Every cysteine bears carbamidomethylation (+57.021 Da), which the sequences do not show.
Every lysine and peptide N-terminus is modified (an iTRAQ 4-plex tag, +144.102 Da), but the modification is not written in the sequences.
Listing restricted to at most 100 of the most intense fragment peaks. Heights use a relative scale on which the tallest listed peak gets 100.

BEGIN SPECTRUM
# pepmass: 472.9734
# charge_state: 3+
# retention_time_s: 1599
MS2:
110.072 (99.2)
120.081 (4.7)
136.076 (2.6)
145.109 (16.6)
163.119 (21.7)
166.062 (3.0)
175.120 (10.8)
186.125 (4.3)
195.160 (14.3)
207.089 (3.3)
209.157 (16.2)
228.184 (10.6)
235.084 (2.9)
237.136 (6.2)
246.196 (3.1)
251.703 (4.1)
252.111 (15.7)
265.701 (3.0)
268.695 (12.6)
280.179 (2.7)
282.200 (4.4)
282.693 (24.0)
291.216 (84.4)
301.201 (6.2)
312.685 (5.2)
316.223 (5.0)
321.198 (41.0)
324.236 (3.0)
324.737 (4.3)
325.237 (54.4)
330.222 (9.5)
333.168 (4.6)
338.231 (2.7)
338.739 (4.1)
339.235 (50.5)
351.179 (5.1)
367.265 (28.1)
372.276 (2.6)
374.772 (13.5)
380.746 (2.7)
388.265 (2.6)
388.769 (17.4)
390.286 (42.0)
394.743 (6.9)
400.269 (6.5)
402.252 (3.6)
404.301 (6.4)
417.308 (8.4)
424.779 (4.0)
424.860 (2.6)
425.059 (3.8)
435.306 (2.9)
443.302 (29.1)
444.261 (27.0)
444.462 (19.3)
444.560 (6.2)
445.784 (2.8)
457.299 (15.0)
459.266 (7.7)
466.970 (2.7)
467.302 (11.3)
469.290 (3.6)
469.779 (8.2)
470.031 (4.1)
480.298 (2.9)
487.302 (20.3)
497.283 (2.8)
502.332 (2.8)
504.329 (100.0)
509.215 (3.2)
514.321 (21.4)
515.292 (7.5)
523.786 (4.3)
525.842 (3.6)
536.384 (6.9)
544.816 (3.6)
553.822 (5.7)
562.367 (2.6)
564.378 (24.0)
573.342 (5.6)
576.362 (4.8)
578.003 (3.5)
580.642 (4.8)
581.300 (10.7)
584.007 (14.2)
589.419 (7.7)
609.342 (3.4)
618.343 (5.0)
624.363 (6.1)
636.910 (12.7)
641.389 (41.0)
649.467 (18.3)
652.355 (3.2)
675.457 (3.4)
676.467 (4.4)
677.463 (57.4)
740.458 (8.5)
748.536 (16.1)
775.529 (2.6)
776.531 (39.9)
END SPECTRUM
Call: KFLVHNVK - confident, 99%
Mods: only the fixed ones | Chemical formula: C59[13C]9H113N16[15N]3O13 | Mass error: +0.4 ppm | Matched intensity: 62% | Protein: Large ribosomal subunit protein eL32 (RPL32, P62910) | Protein positions: 76-83 | Observed mass: 1415.898 Da | Order not shown by the fragments: none
Explained peaks: H immonium (110.072), F immonium (120.081), tag ion (145.109), b1++ (209.157), internal-VH (237.136), internal-HN (252.111), b2++ (282.693), y1 (291.216), y4-NH3++ (312.685), y4++ (321.198), b3++ (339.235), internal-VHN (351.179), y2-H2O (372.276), b4++ (388.769), y2 (390.286), b1 (417.308), b5++ (457.299), precursor-H2O+++ (466.970), precursor-NH3+++ (467.302), y3-NH3 (487.302), y3 (504.329), b6++ (514.321), a2 (536.384), b2 (564.378), y4-NH3 (624.363), y4 (641.389), a3 (649.467), b3 (677.463), y5 (740.458), a4 (748.536), b4 (776.531)

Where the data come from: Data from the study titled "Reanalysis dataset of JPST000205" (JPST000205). Taxon: Homo sapiens. Sample conditions: strain: HCT116; material: cells; health: colorectal cancer; itraq mix: metastatic clone (116, 117) vs non-metastatic parent clone (114, 115). Enzyme: trypsin. For these measurements the instrument was LTQ Orbitrap Velos.